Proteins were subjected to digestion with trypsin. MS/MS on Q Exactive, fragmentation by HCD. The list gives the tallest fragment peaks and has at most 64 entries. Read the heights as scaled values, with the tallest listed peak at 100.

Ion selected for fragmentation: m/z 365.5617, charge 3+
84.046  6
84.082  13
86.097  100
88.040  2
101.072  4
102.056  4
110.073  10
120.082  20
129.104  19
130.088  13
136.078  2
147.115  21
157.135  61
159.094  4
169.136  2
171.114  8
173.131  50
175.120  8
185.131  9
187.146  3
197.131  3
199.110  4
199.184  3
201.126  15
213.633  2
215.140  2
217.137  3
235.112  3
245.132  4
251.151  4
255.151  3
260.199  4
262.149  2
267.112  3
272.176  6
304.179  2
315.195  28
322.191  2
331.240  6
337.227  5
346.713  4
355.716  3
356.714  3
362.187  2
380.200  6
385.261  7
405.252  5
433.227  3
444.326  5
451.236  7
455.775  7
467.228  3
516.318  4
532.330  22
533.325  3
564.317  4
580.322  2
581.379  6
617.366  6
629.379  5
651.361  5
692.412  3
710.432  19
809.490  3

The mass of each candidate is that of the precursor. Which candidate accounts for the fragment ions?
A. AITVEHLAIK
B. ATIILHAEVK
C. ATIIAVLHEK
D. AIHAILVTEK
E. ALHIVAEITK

A - AITVEHLAIK. Count of matched b and y ions: 11 for A, 3 for B, 3 for C, 4 for D and 4 for E.

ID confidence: confident, 99%
Peak annotations: 86.097: imm. L/I; 157.135: a2; 173.131: TV-CO internal; 147.115: y1; 129.104: y1-H2O; 710.432: y6; 201.126: TV internal; 130.088: y1-NH3; 84.082: imm. K-NH3; 110.073: imm. H; 185.131: b2; 455.775: y8²⁺; 451.236: EHLA internal; 581.379: y5; 84.046: imm. E-H2O; 380.200: EHL internal; 331.240: y3; 651.361: b6; 444.326: y4; 405.252: y7²⁺; 260.199: y2; 346.713: y6-H2O²⁺; 251.151: HL internal; 102.056: imm. E; 267.112: EH internal; 467.228: TVEH internal; 809.490: y7; 692.412: y6-H2O; 197.131: IT-H2O internal; 355.716: y6²⁺; 187.146: IT-CO internal; 215.140: IT internal; 322.191: HLA internal; 362.187: EHL-H2O internal